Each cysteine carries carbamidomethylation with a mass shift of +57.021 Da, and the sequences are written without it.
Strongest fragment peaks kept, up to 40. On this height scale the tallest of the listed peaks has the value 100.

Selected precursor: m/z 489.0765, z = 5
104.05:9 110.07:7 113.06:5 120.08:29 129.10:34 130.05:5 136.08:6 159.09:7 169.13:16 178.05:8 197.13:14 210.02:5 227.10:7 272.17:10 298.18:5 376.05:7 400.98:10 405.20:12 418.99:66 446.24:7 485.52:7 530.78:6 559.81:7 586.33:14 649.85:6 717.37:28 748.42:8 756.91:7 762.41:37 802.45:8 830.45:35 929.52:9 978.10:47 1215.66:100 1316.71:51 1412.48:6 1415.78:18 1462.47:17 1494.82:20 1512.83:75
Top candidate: SARLSAMLVPVTPEVKPKRTSSS
Chance of being right: 0.90
Formula: C105H185N31O33S
Calculated mass: 2440.3472 Da
Precursor error: -0.4 ppm
Bond coverage: 9 of 22
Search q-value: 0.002
Protein: High mobility group nucleosome-binding domain-containing protein 5 (HMGN5, P82970)
Protein positions: 20-42
Species: Homo sapiens
Stretches of unproven order: S1-A6, E14-K16, P17-S23
Matched peaks:
m/z 104.05: immonium M
m/z 169.13: internal-VP-CO
m/z 197.13: internal-VP
m/z 227.10: internal-PE
m/z 298.18: internal-PVT
m/z 559.81: y10²⁺
m/z 586.33: b6
m/z 649.85: y12-H2O²⁺
m/z 717.37: b7
m/z 756.91: y14²⁺
m/z 762.41: y7
m/z 802.45: a8
m/z 830.45: b8
m/z 929.52: b9
m/z 1215.66: y11
m/z 1316.71: y12
m/z 1415.78: y13
m/z 1494.82: y14-H2O
m/z 1512.83: y14

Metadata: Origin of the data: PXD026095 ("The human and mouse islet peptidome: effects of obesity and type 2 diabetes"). Species in the dataset: Homo sapiens and Mus musculus. Enzyme: none (no digestion step). Measurements were performed with Q Exactive as the instrument.